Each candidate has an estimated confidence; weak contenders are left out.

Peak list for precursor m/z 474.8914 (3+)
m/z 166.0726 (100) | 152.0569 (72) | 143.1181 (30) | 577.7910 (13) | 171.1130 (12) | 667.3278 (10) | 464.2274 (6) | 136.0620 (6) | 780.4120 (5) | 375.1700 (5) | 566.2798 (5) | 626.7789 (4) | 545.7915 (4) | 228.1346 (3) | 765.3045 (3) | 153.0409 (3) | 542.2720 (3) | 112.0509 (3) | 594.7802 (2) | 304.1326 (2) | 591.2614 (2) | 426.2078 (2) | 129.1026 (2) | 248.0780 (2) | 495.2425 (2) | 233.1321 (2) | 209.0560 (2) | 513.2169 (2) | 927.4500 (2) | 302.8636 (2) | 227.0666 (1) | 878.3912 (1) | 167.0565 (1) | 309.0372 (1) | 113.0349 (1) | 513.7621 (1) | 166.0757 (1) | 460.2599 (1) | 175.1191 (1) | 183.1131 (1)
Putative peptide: AVAGVM[+15.9949]ITAS[+79.9663]HNR
Confidence: very strong
Modifications: oxidation on M6 and phosphorylation on S10
Molecular formula: C55H96N19O21PS
Precursor error: +2.6 ppm
Share of listed intensity explained: 36%
Bond coverage: 6 of 12
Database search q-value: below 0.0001
From protein: Glucose 1,6-bisphosphate synthase (PGM2L1, Q6PCE3)
Protein positions: 166-178
Taxon: Homo sapiens
Explained peaks: 143.1181: a(2), 577.7910: y(11)-98^2, 171.1130: b(2), 667.3278: y(6)-98, 464.2274: y(8)-98^2, 780.4120: y(7)-98, 375.1700: internal AGVM[+15.9949], 566.2798: y(5)-98, 626.7789: y(11)^2, 228.1346: internal VAG, 765.3045: y(6), 542.2720: y(10)-98^2, 594.7802: y(11)-64^2, 304.1326: internal GVM[+15.9949], 591.2614: y(10)^2, 495.2425: y(4)-98, 513.2169: y(8)^2, 927.4500: y(8)-98, 878.3912: y(7), 513.7621: y(9)-98^2, 175.1191: y(1)

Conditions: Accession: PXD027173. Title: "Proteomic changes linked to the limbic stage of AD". Biological source: Homo sapiens. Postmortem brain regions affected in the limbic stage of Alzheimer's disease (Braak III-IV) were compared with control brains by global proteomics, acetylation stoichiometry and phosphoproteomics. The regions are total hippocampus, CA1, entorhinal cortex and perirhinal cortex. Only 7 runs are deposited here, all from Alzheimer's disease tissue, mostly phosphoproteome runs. The sample: material: brain tissue, entorhinal cortex; clinical group: Alzheimer's disease (Braak stage III-IV); extract: Fe(III)-IMAC phosphopeptide enrichment. Proteolysis was carried out with trypsin. The measurements used Q Exactive HF as the mass spectrometer and HCD for fragmentation.